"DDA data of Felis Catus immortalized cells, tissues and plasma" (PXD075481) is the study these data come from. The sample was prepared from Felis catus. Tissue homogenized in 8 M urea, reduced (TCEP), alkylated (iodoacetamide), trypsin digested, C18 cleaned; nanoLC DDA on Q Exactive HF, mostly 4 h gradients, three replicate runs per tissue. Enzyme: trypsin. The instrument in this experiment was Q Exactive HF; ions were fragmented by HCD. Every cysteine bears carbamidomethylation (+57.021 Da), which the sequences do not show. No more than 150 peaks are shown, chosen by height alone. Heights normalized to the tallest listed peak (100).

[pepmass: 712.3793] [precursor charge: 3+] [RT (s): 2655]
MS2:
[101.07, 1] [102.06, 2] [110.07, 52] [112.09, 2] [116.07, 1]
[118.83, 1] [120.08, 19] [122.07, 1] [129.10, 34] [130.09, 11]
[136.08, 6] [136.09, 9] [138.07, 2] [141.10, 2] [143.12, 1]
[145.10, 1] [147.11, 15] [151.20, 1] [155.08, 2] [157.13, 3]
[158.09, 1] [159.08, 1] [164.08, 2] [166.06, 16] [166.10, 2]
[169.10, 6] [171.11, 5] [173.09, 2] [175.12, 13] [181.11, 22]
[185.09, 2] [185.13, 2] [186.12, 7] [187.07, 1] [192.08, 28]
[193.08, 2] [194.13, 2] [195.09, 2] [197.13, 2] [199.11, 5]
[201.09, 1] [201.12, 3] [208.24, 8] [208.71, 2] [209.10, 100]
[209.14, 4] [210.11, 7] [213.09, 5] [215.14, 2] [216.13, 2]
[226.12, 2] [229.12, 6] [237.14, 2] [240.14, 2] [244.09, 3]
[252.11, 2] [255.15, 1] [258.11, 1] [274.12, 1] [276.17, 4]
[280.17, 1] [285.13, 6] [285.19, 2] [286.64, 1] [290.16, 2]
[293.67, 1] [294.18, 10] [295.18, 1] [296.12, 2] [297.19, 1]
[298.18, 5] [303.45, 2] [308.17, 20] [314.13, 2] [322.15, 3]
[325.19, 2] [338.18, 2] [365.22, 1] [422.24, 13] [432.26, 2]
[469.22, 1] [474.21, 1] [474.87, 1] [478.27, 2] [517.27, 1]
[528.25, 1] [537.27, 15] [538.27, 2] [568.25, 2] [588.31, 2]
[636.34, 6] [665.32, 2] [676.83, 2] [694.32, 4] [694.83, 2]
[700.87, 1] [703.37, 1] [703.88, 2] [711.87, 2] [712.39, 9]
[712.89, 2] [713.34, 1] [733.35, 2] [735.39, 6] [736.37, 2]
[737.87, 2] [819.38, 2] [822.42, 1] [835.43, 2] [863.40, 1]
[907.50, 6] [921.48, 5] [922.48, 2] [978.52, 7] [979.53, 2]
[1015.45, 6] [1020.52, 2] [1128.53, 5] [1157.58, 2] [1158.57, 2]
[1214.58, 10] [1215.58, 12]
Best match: AHVGKPAPDFHATAVVDGAFK
P(correct): 99%
PTMs: none
Molecular formula: C98H147N27O27
Theoretical neutral mass: 2134.0960 Da
Mass error: +9.4 ppm
Intensity explained: 62%
Bonds covered: 13 of 20
Source protein: Peroxiredoxin-2 (PRDX2, A0ABI8ARQ5)
Location: 6-26
Organism: Felis catus
Stretches of unproven order: A1-H2, G4-A7, P8-F10, T13-A14
Peak assignments: 110.07 -> imm H | 120.08 -> imm F | 129.10 -> y1-H2O | 130.09 -> y1-NH3 | 141.10 -> internal PA-CO | 143.12 -> internal AV-CO | 145.10 -> internal AT-CO | 147.11 -> y1 | 155.08 -> internal AT-H2O | 169.10 -> internal PA | 171.11 -> internal AV | 173.09 -> internal AT | 181.11 -> a2 | 185.09 -> internal PD-CO | 186.12 -> internal GK | 209.10 -> b2 | 209.14 -> internal HV-CO | 210.11 -> b2 M+1 | 213.09 -> internal PD | 237.14 -> internal HV | 244.09 -> internal DGA | 276.17 -> y2-H2O | 285.13 -> internal FH | 285.19 -> internal VGK | 290.16 -> b3-H2O | 294.18 -> y2 | 295.18 -> y2 M+1 | 297.19 -> internal KPA | 308.17 -> b3 | 365.22 -> y3 | 422.24 -> y4 | 528.25 -> internal PAPDF | 537.27 -> y5 | 538.27 -> y5 M+1 | 568.25 -> internal PDFHA | 636.34 -> y6 | 700.87 -> b14++ | 737.87 -> y14++ | 907.50 -> y9 | 921.48 -> b19++ | 978.52 -> y10 | 1020.52 -> b10 | 1157.58 -> b11